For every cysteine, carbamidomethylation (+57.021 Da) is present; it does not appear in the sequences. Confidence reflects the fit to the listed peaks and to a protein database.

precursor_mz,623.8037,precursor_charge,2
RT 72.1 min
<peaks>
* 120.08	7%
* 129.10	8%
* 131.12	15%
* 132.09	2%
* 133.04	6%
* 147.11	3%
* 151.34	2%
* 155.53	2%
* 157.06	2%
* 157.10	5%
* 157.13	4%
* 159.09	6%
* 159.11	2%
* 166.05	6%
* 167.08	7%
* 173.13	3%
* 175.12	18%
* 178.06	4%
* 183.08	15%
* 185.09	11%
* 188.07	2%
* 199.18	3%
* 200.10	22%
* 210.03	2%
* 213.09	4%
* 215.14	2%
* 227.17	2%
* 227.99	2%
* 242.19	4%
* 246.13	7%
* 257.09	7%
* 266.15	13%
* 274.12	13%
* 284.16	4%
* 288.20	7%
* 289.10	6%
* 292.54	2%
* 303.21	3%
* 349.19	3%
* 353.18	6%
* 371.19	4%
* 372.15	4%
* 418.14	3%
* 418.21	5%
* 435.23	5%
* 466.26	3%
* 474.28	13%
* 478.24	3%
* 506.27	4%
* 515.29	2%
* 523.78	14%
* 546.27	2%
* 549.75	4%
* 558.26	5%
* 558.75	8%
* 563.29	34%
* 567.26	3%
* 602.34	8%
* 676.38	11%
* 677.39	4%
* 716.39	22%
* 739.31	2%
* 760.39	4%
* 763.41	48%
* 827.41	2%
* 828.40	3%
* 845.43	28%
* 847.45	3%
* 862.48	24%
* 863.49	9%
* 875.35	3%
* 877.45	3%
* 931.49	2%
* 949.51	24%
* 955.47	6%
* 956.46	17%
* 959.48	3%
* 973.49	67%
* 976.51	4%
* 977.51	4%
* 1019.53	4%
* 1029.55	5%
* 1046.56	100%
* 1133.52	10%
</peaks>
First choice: LCQENQWLR (very high, 99%)
Elemental formula: C53H83N17O16S; Calculated monoisotopic mass: 1245.5924 Da; Mass error: +0.3 ppm; Intensity explained: 33%; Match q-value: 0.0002; Order taken from the database: none
Peak identities: 133.04 [C(cam) immonium]; 159.09 [W immonium]; 175.12 [y1]; 246.13 [a2]; 274.12 [b2]; 288.20 [y2]; 474.28 [y3]; 478.24 [y7-18^2+]; 558.26 [y8-18^2+]; 558.75 [y8-17^2+]; 567.26 [y8^2+]; 602.34 [y4]; 716.39 [y5]; 827.41 [y6-18]; 828.40 [y6-17]; 845.43 [y6]; 955.47 [y7-18]; 956.46 [y7-17]; 973.49 [y7]; 1133.52 [y8]
Further peaks fit a co-eluting peptide: AQPSVSLGAPYR [z=2] - 200.10 [b2]; 435.23 [y3]; 506.27 [y4]; 563.29 [y5]; 676.38 [y6]; 763.41 [y7]; 862.48 [y8]; 949.51 [y9]; 1046.56 [y10]

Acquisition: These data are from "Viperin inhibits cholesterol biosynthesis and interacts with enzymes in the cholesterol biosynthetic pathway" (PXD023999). Sample source (organism): Homo sapiens. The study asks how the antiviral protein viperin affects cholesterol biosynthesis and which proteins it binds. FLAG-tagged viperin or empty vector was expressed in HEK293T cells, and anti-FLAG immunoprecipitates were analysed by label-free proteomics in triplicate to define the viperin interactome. Experimental condition: strain: HEK293T; material: cells; genotype: 3x-FLAG empty vector; treatment: anti-FLAG pull-down; extract: anti-FLAG immunoprecipitation. The proteins had been digested by trypsin. MS instrument: Orbitrap Fusion | fragmentation: HCD.